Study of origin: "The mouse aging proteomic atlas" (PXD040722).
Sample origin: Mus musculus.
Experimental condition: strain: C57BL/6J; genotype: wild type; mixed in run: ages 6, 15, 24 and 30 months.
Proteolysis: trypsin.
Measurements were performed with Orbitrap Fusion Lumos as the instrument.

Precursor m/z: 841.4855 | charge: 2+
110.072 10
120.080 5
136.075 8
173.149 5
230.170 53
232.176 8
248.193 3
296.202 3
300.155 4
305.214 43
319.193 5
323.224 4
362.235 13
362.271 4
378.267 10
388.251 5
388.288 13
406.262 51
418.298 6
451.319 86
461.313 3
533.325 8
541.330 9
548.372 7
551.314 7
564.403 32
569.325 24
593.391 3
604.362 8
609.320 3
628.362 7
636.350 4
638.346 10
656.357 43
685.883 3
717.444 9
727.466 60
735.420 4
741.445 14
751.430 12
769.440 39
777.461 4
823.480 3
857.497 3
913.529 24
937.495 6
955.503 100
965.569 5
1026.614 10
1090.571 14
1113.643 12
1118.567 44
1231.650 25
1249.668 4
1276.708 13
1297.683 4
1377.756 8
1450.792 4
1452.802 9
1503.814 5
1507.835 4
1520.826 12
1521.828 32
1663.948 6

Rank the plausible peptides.
[+304.2071]-TYSLADYLK[+304.2071]
Estimated probability: 99%

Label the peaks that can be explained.
136.075 -> imm. Y | 300.155 -> internal-LAD | 305.214 -> cleaved tag | 378.267 -> a1 | 406.262 -> b1 | 451.319 -> y1 | 541.330 -> a2 | 551.314 -> b2-H2O | 564.403 -> y2 | 569.325 -> b2 | 628.362 -> a3 | 638.346 -> b3-H2O | 656.357 -> b3 | 727.466 -> y3 | 741.445 -> a4 | 751.430 -> b4-H2O | 769.440 -> b4 | 913.529 -> y5 | 937.495 -> b6-H2O | 955.503 -> b6 | 1026.614 -> y6 | 1090.571 -> a7 | 1113.643 -> y7 | 1118.567 -> b7 | 1231.650 -> b8 | 1276.708 -> y8

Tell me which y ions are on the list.
y1, y2, y3, y5, y6, y7 and y8.

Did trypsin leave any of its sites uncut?
The peptide contains none.